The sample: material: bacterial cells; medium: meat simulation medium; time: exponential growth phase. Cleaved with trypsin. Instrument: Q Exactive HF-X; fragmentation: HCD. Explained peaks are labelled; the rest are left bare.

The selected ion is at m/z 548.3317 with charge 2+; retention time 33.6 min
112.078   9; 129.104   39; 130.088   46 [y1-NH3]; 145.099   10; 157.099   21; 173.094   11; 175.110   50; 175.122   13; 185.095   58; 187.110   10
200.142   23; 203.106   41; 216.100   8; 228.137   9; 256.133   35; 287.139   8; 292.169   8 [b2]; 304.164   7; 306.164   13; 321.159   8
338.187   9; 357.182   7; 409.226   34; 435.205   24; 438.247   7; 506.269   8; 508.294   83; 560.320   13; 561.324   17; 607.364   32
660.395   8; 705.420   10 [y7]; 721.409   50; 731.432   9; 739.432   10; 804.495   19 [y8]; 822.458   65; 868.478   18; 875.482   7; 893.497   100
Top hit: YKVSSITAVK
ID confidence: toss-up, 60%
Other possibilities: n/a
Neutral mass: 1094.649 Da